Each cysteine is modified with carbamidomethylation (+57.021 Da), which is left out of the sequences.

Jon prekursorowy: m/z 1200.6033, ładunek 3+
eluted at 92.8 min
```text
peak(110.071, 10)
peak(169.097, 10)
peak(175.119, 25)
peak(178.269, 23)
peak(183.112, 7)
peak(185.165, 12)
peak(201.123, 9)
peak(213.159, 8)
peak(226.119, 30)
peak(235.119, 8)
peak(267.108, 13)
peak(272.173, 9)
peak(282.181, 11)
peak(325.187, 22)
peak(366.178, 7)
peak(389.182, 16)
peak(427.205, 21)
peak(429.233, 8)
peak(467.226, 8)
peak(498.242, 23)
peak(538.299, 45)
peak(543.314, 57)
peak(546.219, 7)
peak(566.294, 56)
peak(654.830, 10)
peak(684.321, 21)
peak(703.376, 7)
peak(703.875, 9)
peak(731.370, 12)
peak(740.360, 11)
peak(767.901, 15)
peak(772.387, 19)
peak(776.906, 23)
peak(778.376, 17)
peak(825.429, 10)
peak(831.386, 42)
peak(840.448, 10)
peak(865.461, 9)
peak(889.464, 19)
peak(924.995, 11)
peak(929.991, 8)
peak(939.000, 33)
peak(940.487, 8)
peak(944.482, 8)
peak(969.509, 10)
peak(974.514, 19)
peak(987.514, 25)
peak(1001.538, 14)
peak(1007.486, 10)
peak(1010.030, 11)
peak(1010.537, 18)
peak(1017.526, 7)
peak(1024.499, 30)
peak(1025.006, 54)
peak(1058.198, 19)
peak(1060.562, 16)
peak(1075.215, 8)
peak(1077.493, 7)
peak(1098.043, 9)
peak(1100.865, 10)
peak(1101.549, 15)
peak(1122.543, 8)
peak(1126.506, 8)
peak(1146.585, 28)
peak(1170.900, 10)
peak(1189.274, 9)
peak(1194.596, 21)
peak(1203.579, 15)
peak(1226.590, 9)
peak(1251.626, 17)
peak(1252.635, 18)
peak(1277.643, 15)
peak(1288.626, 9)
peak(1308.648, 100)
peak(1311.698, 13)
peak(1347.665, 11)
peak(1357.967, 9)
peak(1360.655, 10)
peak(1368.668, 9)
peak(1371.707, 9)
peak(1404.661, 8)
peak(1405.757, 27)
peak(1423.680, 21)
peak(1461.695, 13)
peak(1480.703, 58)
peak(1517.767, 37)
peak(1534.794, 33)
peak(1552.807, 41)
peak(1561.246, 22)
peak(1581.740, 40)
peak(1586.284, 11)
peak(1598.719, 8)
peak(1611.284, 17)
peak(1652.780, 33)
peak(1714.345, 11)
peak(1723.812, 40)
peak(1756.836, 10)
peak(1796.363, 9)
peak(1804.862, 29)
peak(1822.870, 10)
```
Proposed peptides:
  VTVEHPDKLEEKFPQVAATGDGPD(-h2o)IIFWAHDR: 0.85
Mods: dehydration on D24
Mass error: +1.0 ppm
Explained intensity: 71%
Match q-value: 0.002
From protein: Maltose/maltodextrin-binding periplasmic protein (malE, P0AEX9)
Position in protein: 61-92
Observed mass: 3598.788 Da
Residues whose order the peaks leave open: V1-T2, V3-E4, P6-D7, L9-E10, P23-I25, H30-D31
Ion assignments: 110.071 = immonium H; 175.119 = y1; 183.112 = b2-H2O; 201.123 = b2; 226.119 = int PQ; 235.119 = int HP; 267.108 = int EH; 282.181 = b3-H2O; 325.187 = int PQV; 366.178 = int VEH; 427.205 = y3; 429.233 = b4; 467.226 = int TVEH; 498.242 = y4; 538.299 = a5; 566.294 = b5; 654.830 = y11++; 684.321 = y5; 703.376 = b12++; 703.875 = b12++ isotope; 767.901 = b13-H2O++; 776.906 = b13++; 778.376 = b7; 825.429 = b14++; 831.386 = y6; 889.464 = b15++; 929.991 = b16-H2O++; 939.000 = b16++; 944.482 = y7; 974.514 = b17++; 1001.538 = b9-H2O; 1010.030 = b18++; 1010.537 = b18++ isotope; 1024.499 = y19++; 1025.006 = y19++ isotope; 1060.562 = b19++; 1098.043 = y20++; 1146.585 = b21++; 1194.596 = parent-H2O+++; 1226.590 = y22++; 1251.626 = y10; 1252.635 = y10 isotope; 1277.643 = b11; 1308.648 = y11; 1347.665 = y24++; 1405.757 = b12; 1423.680 = y12; 1480.703 = y13; 1517.767 = y27++; 1534.794 = b13-H2O; 1552.807 = b13; 1581.740 = y14; 1586.284 = y28++; 1652.780 = y15; 1723.812 = y16; 1804.862 = y17-H2O; 1822.870 = y17

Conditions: Sample source (organism): Homo sapiens. Conditions of this sample: material: recombinant DNMT3A1 (1-427) in complex with H3Kc36me2 nucleosomes; treatment: EDC/sulfo-NHS cross-linking; extract: gel bands above DNMT3A1 1-427, tryptic digest. Proteolytic enzyme: trypsin. The measurements were made on Orbitrap Fusion Lumos.